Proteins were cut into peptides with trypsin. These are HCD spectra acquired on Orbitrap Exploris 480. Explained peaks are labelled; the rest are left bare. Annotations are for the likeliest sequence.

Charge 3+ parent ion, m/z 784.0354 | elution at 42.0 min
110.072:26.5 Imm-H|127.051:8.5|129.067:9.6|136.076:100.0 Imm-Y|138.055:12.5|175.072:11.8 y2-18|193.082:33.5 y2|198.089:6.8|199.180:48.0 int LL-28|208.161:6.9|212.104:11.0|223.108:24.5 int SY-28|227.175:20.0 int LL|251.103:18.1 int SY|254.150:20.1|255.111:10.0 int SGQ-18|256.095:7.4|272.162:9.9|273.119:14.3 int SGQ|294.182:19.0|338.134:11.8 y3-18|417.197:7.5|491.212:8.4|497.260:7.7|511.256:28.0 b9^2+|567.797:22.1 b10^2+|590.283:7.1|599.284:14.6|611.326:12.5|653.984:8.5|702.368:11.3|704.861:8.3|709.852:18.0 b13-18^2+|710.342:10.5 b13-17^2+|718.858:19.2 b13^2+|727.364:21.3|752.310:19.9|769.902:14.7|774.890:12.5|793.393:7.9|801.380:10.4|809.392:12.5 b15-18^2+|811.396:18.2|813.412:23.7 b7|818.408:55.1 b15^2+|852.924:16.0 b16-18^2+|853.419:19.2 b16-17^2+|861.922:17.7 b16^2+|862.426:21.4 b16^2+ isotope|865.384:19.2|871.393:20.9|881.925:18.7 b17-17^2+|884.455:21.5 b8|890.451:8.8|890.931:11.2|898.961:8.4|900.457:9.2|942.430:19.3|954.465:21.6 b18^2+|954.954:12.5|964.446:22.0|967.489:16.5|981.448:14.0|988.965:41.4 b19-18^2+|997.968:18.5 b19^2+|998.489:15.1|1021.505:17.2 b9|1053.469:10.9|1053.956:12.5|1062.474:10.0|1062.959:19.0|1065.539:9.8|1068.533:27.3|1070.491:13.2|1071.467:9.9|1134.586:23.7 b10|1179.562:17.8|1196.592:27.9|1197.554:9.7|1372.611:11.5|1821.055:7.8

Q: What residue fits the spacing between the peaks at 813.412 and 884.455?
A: A difference of 71.043 is observed; it matches alanine (A), residue mass 71.037.

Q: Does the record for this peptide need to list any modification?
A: No, none to report.

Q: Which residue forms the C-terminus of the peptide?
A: S, serine.

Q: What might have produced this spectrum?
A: RLLEGEDAHLSSQQASGQSYSS
Probability: 0.99

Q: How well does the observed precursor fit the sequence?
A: Using the theoretical m/z of 784.0350, one obtains an error of +0.5 ppm.